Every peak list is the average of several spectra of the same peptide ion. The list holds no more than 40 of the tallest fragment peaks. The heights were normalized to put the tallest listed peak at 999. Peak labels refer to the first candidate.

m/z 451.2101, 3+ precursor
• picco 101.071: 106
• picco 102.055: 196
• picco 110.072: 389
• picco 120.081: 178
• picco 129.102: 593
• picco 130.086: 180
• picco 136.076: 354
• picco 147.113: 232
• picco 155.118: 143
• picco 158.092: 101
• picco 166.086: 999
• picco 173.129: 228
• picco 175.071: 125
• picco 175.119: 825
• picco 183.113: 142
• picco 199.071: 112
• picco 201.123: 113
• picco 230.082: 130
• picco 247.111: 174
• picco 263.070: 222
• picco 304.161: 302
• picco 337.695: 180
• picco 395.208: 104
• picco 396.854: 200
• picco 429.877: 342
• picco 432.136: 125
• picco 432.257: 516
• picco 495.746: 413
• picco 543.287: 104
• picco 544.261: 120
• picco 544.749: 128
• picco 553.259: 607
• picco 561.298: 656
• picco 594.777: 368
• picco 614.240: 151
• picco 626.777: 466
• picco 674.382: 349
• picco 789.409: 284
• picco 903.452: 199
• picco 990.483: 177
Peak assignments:
102.06 imm(E)
158.09 y1-NH3
175.12 y1
183.11 b2-CH4SO
247.11 b2
263.07 internal M(ox)D
304.16 y2
337.70 y5++
395.21 y6++
429.88 p-CH4SO+++
432.14 internal DSND
432.26 y3
495.75 y8++
543.29 y4-H2O
544.75 y9-NH3++
553.26 y9++
561.30 y4
594.78 y10-CH4SO++
614.24 b6-CH4SO
626.78 y10++
674.38 y5
789.41 y6
903.45 y7
990.48 y8
Candidate: VM(ox)DSNDLEKER (prob. 99%)
Elemental formula: C53H90N16O23S
Share of listed intensity explained: 63%
Protein match: Large ribosomal subunit assembly factor BipA (bipA, P0DTT0)
Order not fixed by the main ion series: none

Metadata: This one is from Escherichia coli. Dissociation method: HCD.